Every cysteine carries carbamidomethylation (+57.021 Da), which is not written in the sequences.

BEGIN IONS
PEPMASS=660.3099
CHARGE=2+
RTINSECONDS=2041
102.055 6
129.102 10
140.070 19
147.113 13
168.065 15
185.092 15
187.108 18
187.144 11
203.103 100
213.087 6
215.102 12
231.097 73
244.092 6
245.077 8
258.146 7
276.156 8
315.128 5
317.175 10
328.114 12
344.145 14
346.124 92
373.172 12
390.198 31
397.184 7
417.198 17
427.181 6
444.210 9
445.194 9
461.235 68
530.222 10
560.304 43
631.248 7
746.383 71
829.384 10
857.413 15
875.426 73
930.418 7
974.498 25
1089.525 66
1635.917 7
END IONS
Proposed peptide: TEDVEWVANEK, near certain, 99%
Modified residues: none
Molecular formula: C57H86N14O22
Calculated monoisotopic mass: 1318.6041 Da
Matched intensity: 89%
Bond coverage: 9 of 10
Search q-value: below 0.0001
Organism: Sordaria macrospora
Marked peaks: 147.113 -> y_1 +K; 276.156 -> y_2 +E; 390.198 -> y_3 +N; 461.235 -> y_4 +A; 560.304 -> y_5 +V; 746.383 -> y_6 +W; 875.426 -> y_7 +E; 974.498 -> y_8 +V; 1089.525 -> y_9 +D; 231.097 -> b_2 +TE; 346.124 -> b_3 +D; 445.194 -> b_4 +V; 930.418 -> b_8; 129.102 -> y_1-H2O; 258.146 -> y_2-H2O; 373.172 -> y_3-NH3; 444.210 -> y_4-NH3; 857.413 -> y_7-H2O; 213.087 -> b_2-H2O; 328.114 -> b_3-H2O; 427.181 -> b_4-H2O; 203.103 -> a_2; 417.198 -> a_4; 187.108 -> int. DV-CO; 215.102 -> int. DV; 244.092 -> int. NE; 245.077 -> int. ED; 315.128 -> int. ANE; 344.145 -> int. EDV; 530.222 -> int. DVEW; 102.055 -> imm. E

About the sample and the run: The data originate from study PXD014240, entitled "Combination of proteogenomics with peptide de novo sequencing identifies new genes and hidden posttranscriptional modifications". The sample was prepared from Sordaria macrospora. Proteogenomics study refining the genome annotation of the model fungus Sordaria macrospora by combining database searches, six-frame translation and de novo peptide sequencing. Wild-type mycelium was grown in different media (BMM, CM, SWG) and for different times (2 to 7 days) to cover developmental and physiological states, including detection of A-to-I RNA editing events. Conditions of this sample: strain: R19027 (wild type); genotype: wild type; genome: PRJNA391581; material: mycelium; time: 7 days; medium: BMM liquid medium; method: trypsin digestion, pH 8. Enzymatic digestion was performed using trypsin.